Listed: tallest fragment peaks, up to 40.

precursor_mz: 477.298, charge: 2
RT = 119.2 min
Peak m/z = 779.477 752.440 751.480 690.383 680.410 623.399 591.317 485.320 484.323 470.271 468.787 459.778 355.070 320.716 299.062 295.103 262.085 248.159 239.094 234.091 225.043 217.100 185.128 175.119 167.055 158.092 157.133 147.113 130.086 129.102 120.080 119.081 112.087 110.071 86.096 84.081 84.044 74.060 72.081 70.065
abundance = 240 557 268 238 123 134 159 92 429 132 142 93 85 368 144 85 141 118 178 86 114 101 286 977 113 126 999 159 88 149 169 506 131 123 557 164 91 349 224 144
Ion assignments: {"y1": 175.119, "y4": 484.323, "y5^2+": 320.716, "b2": 185.128, "b4": 470.271, "b6": 680.410, "b7": 779.477, "y1-NH3": 158.092, "y5-NH3": 623.399, "y6-NH3": 752.440, "a2": 157.133, "a7": 751.480, "prec-NH3^2+": 468.787, "immonium P": 70.065, "immonium V": 72.081, "immonium E-H2O": 84.044, "immonium L/I": 86.096, "immonium R-NH3": 112.087}
Candidate sequences:
1) AIERPLVR (98%)
Modified residues: none
Elemental formula: C42H76N14O11
Theoretical neutral mass: 952.5818 Da
Explained intensity: 63%
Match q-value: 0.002
Protein: Lon protease (lon, P55995)
Position in protein: 383-390
Species: Helicobacter pylori

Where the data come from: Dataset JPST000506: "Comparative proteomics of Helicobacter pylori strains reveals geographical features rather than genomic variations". The proteins underwent trypsin digestion.